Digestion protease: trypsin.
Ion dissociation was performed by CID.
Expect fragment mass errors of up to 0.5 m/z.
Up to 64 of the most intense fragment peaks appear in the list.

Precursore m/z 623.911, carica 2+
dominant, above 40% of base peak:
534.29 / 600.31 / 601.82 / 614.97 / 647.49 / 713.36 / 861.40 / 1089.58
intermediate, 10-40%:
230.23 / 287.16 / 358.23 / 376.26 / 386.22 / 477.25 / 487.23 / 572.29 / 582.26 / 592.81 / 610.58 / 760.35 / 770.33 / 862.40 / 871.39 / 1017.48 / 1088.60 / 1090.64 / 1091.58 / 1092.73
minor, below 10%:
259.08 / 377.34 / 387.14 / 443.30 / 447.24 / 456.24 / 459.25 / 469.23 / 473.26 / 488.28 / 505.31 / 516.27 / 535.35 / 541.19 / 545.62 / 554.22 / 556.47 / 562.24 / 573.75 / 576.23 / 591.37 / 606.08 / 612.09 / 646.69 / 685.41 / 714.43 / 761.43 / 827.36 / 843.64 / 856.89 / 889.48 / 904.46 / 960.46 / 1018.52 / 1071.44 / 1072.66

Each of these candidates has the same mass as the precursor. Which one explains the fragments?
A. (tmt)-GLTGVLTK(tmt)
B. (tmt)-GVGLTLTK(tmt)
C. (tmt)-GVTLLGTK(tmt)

Choose C, (tmt)-GVTLLGTK(tmt). Matches (b and y ions) = 6 for A, 10 for B and 14 for C.

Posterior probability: 99%
Labelled peaks: y3 (534.29), y4 (647.49), b5 (713.36), b4 (600.31), precursor-H2O++ (614.97), y6 (861.40), b3 (487.23), b2 (386.22), y1 (376.26), y5 (760.35), a2 or y1-H2O (358.23), b1 (287.16), y2 (477.25), b6 (770.33), b7 (871.39), y6 13C (862.40), a4 (572.29), b4-H2O (582.26), y3 13C (535.35), y7 (960.46), a5 (685.41), b5 13C (714.43), y1 13C (377.34), a1 (259.08), b3-H2O (469.23), y3-H2O (516.27), y5 13C (761.43), b2 13C (387.14), b3 13C (488.28)